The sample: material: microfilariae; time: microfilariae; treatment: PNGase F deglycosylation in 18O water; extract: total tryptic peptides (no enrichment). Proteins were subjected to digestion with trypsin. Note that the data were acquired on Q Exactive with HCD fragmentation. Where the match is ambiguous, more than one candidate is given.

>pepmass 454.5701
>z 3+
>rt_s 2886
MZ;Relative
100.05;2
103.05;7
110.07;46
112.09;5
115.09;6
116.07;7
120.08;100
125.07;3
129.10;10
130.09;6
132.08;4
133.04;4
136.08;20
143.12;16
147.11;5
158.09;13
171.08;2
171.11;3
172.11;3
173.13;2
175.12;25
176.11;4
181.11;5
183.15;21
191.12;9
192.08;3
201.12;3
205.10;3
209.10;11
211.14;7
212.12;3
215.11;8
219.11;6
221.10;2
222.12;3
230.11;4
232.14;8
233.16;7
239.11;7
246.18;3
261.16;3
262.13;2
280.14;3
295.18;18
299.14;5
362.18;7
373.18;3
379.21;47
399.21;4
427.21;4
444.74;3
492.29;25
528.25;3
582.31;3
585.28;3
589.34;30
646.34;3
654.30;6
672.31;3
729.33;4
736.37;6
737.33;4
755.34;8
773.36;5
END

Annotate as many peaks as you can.
120.08: immonium F
379.21: y3
110.07: immonium H
589.34: y5
175.12: y1
492.29: y4
183.15: internal PI-CO
295.18: y5 2+
158.09: y1-NH3
209.10: internal AH
191.12: a2
232.14: y2
215.11: y2-NH3
755.34: b8-H2O
362.18: y3-NH3
211.14: internal PI
233.16: internal IF-CO
239.11: internal HT
219.11: b2
654.30: b7-H2O
181.11: internal AH-CO
773.36: b8
112.09: immonium R-NH3
427.21: b4
399.21: a4
585.28: b6
280.14: internal AAH
672.31: b7
205.10: internal FG
528.25: b5
261.16: internal IF
221.10: internal HT-H2O

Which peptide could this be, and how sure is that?
FAAHTGSTPIFGR
Assignment confidence: almost certain

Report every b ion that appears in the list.
b2, b4, b5, b6, b7 and b8.

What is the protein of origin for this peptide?
Small ribosomal subunit protein uS2 (Bm1_41245, A8Q2H5), residues 90 to 102 (shared; other genes: 1).

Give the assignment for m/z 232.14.
The ion at m/z 232.14 is y2, corresponding to the last 2 residues (GR), charge 1+.

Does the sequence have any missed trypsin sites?
Missed cleavages: none.